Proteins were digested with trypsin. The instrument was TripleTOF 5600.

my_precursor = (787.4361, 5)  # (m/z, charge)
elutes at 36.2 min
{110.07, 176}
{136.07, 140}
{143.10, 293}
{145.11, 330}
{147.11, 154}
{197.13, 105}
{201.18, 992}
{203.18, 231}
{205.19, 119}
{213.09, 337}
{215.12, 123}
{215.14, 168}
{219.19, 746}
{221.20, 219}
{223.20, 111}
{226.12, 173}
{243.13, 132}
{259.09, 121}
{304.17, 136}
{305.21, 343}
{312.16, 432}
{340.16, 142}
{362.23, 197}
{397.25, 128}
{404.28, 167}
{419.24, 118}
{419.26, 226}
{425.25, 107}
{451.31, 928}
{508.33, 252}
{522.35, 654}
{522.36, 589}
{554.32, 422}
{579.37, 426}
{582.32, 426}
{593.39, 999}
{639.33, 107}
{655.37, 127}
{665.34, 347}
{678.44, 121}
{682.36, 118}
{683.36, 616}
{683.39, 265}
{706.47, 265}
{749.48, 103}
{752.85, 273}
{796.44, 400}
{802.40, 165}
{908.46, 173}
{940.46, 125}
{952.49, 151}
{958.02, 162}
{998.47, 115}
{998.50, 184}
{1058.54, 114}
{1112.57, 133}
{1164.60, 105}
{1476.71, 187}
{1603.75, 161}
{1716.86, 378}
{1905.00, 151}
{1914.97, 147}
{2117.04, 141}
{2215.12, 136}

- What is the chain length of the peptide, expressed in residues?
  It has 30 residues.

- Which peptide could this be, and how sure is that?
  - (itraq8)-GGYTISDNSTGNK(itraq8)PDVILIGTGSELEIAAK(itraq8): firm, 99%

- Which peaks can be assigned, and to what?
  immonium Y at 136.07, tag ion at 305.21, b1 at 362.23, b2 at 419.26, y1 at 451.31, y2 at 522.36, a3 at 554.32, b3 at 582.32, y3 at 593.39, b4-18 at 665.34, b4 at 683.36, y4 at 706.47, b5 at 796.44, b13(2+) at 952.49, b7 at 998.50, b15(2+) at 1058.54, b8 at 1112.57, b17(2+) at 1164.60, b16 at 2215.12